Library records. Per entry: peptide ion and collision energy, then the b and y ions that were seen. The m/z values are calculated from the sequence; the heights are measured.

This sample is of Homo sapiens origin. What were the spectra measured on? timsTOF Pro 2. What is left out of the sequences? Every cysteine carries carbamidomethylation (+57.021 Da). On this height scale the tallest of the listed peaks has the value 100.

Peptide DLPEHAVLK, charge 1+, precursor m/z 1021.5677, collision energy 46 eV
455.214: 79 b4,
592.273: 33 b5,
663.310: 100 b6,
762.378: 83 b7,
875.462: 57 b8,
906.541: 70 y8

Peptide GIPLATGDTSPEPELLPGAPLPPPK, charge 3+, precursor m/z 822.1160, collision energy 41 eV
244.166: 13 y2,
268.166: 49 b3,
341.218: 44 y3,
437.263: 60 y9^2+,
438.271: 100 y4,
452.287: 58 b5,
493.805: 86 y10^2+,
551.355: 34 y5,
553.334: 36 b6,
610.356: 60 b7,
648.408: 33 y6,
663.395: 83 y13^2+,
719.445: 29 y7,
725.383: 27 b8,
776.466: 50 y8,
826.430: 22 b9,
873.519: 72 y9,
913.463: 38 b10,
956.507: 49 y19^2+,
986.603: 33 y10,
1042.549: 27 y21^2+,
1099.687: 33 y11,
1139.558: 29 b12,
1325.783: 24 y13,
1365.653: 29 b14,
1591.821: 17 b16

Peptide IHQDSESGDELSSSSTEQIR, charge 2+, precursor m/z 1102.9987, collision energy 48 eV
379.209: 34 b3,
494.236: 49 b4,
545.304: 54 y4,
581.268: 46 b5,
733.384: 63 y6,
820.416: 100 y7,
969.391: 5 b9,
994.480: 58 y9,
1211.517: 49 b11

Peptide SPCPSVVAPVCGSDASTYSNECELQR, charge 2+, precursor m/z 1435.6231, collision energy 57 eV
416.262: 79 y3,
529.208: 54 b5,
628.276: 96 b6,
705.335: 98 y5,
727.344: 100 b7,
798.381: 95 b8,
1035.452: 76 y8,
1198.516: 64 y9,
1572.659: 62 y13

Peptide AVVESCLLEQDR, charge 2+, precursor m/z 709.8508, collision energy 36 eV
270.181: 63 b3,
399.224: 31 b4,
547.247: 100 y4,
660.331: 28 y5,
759.371: 37 b7,
773.415: 46 y6,
872.455: 41 b8,
933.446: 54 y7,
1020.478: 69 y8,
1149.521: 63 y9,
1248.589: 27 y10

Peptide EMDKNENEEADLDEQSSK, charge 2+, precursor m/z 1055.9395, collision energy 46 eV
376.117: 100 b3,
747.298: 100 b6,
806.389: 72 y7,
921.416: 48 y8,
1121.496: 50 y10

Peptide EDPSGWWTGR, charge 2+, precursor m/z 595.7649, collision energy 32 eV
245.077: 7 b2,
333.188: 20 y3,
486.183: 14 b5,
519.267: 100 y4,
672.262: 10 b6,
705.347: 44 y5,
762.368: 73 y6,
849.400: 63 y7,
946.453: 32 y8

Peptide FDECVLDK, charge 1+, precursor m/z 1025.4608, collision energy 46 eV
392.145: 92 b3,
474.292: 60 y4,
552.176: 75 b4,
651.244: 20 b5,
763.365: 100 y6,
764.328: 92 b6,
879.355: 67 b7

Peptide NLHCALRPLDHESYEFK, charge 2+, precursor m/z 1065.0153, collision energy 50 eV
365.193: 100 b3,
525.224: 72 b4,
586.287: 45 y4,
596.261: 78 b5,
673.319: 68 y5,
939.421: 30 y7,
1190.610: 27 b10,
1264.584: 57 y10,
1456.711: 19 b12

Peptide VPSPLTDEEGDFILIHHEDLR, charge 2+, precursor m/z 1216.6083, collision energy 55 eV
288.203: 61 y2,
494.297: 59 b5,
669.331: 100 y5,
710.372: 57 b7,
806.390: 53 y6,
839.415: 38 b8,
919.474: 50 y7,
1032.558: 31 y8,
1145.643: 21 y9

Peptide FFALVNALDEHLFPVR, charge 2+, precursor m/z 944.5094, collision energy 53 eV
295.144: 25 b2,
366.181: 100 b3,
371.240: 21 y3,
479.265: 52 b4,
518.309: 29 y4,
578.334: 33 b5,
631.393: 50 y5,
692.377: 38 b6,
768.452: 22 y6,
897.494: 32 y7,
1012.521: 29 y8,
1125.605: 4 y9,
1196.642: 23 y10,
1310.685: 44 y11,
1409.754: 13 y12,
1522.838: 32 y13

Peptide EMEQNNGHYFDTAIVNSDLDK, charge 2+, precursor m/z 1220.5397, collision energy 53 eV
490.251: 100 y4,
632.234: 84 b5,
691.326: 97 y6,
790.394: 85 y7,
1250.490: 70 b10

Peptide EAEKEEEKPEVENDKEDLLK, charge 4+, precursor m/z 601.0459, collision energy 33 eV
260.197: 81 y2,
587.267: 41 b5,
600.275: 69 b10^2+,
601.817: 74 y10^2+,
617.350: 80 y5,
714.864: 92 y12^2+,
716.310: 32 b6,
845.352: 21 b7,
1036.523: 100 y17^2+

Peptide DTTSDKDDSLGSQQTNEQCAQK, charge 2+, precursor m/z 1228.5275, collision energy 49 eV
520.189: 84 b5,
634.298: 70 y5,
763.340: 66 y6,
878.337: 92 b8,
965.369: 100 b9,
978.431: 55 y8